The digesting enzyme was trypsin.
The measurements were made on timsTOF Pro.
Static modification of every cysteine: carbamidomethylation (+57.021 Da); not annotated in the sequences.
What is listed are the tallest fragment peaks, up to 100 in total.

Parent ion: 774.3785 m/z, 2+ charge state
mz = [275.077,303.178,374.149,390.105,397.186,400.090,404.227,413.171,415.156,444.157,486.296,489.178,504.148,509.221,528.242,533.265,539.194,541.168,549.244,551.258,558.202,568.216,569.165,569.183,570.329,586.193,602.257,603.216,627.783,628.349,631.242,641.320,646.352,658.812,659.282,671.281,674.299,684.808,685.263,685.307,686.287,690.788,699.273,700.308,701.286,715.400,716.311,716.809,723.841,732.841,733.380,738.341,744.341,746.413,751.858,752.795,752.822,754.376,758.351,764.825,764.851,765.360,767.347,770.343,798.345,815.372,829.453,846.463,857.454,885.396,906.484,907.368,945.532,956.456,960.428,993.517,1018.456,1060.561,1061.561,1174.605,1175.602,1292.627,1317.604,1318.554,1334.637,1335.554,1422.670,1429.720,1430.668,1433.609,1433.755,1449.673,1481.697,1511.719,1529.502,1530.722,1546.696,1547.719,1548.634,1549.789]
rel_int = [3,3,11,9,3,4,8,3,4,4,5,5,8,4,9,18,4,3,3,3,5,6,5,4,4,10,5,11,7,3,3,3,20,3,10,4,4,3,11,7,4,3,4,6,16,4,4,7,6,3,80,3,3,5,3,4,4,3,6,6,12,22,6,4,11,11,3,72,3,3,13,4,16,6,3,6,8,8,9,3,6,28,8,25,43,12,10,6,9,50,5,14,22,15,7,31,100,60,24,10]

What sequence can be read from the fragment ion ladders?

Neutral mass 1546.742 Da (precursor m/z 774.3785, 2+).

Reading from the C-terminal end, the y series starts at water plus a proton (19.018):
y2 303.178: +284.160 = possibly Q + R (order not shown)
y3 404.227: +101.049 = T
y4 533.265: +129.038 = E
y5 646.352: +113.087 = L/I
y6 733.380: +87.028 = S
y7 846.463: +113.083 = L/I
y8 945.532: +99.069 = V
y9 1060.561: +115.029 = D
y10 1174.605: +114.044 = N
y11 1334.637: +160.032 = C(+57.02)
Last y -> MH+ (whole peptide): 213.11 = possibly G + R, or N + V (order not shown)

b ions: N-terminus first, starting mass one proton (1.007):
b(n) 374.149: +373.142 = a gap of unknown composition
b(n) 603.216: +229.067 = possibly D + N (order not shown)
b(n) 815.372: +212.156 = possibly L/I + V (order not shown)

That gives (213.11 Da)CNDVLSLET(284.160 Da); these steps do not settle the rest. I and L are not distinguished.

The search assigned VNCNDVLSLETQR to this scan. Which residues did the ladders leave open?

213.11 Da is VN, whose residues add up to 213.111.
284.160 Da is QR, whose residues add up to 284.160.
Calculated mass 1546.741 Da; observed 1546.742 Da.

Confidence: secure
Interpreted peaks:
733.380 → y6
846.463 → y7
1334.637 → y11
646.352 → y5
533.265 → y4
945.532 → y8
685.263 → b6-NH3
603.216 → b5
815.372 → b7
374.149 → b3
798.345 → b7-NH3
586.193 → b5-NH3
1430.668 → y12-H2O
390.105 → internal CND
1061.561 → y9 13C
1317.604 → y11-NH3
504.148 → internal NCND
1060.561 → y9
404.227 → y3
489.178 → internal CNDV
628.349 → y5-H2O
658.812 → y11-H2O++
1174.605 → y10
303.178 → y2